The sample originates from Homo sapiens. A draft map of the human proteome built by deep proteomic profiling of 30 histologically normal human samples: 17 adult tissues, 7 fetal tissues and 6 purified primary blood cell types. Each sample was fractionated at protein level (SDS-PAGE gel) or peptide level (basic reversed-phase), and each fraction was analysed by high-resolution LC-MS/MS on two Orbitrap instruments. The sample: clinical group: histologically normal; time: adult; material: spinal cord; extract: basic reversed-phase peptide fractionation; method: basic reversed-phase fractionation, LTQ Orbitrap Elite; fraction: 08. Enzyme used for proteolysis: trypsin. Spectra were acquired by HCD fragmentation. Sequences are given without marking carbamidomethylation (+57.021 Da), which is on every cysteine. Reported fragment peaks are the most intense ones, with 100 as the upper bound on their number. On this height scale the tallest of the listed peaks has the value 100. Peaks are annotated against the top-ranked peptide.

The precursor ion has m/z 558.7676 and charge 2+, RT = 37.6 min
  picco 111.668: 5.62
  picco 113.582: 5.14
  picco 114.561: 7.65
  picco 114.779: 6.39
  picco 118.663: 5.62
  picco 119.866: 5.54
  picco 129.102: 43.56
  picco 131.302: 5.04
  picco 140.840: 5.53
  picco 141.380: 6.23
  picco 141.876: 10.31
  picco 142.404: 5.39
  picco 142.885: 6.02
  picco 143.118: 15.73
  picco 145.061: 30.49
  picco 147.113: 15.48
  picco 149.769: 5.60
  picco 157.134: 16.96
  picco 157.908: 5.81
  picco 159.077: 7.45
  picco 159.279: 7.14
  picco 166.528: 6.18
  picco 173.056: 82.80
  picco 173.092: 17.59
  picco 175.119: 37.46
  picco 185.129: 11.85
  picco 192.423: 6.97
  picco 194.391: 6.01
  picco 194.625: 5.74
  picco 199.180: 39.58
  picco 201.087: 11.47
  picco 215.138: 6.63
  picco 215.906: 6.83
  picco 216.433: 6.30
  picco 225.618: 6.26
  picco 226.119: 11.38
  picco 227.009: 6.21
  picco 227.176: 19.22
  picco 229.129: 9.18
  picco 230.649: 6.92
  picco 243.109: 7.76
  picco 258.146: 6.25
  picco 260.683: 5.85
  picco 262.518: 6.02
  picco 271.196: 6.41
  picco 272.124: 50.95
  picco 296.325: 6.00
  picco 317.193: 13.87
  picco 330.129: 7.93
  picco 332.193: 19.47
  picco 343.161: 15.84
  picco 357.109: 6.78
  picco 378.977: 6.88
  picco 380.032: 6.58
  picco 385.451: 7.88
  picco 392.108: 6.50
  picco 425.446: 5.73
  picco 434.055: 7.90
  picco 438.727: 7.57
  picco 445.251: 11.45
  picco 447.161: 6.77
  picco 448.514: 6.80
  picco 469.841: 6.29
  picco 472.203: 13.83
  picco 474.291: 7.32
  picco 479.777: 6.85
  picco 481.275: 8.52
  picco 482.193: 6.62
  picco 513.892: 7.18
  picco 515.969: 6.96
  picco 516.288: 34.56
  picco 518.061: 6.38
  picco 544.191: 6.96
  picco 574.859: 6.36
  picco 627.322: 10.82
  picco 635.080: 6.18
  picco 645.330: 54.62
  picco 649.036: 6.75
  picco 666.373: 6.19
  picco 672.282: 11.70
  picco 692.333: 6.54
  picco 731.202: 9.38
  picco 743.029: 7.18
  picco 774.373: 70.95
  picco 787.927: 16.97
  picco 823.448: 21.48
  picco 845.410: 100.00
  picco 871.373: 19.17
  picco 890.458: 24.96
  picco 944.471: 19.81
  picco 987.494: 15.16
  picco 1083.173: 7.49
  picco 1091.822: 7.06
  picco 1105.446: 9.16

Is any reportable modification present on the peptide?
Yes. Mods: carbamylation on the N-terminus.

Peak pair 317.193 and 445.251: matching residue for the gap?
The step is 128.058; glutamine (Q) has residue mass 128.059 and matches it.

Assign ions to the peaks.
145.061 [a(1)]; 173.056 [b(1)]; 173.092 [internal AE-CO]; 175.119 [y(1)]; 201.087 [internal AE]; 229.129 [y(2)-NH3]; 272.124 [b(2)]; 317.193 [y(3)]; 330.129 [internal AEE]; 343.161 [b(3)]; 445.251 [y(4)]; 472.203 [b(4)]; 516.288 [y(5)]; 627.322 [y(6)-H2O]; 645.330 [y(6)]; 672.282 [b(6)]; 774.373 [y(7)]; 845.410 [y(8)]; 871.373 [b(8)]; 944.471 [y(9)]

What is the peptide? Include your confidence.
[Carbamyl]-EVAEEAQAAR
Confidence: 0.99
Other possibilities: none

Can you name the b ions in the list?
b1, b2, b3, b4, b6 and b8.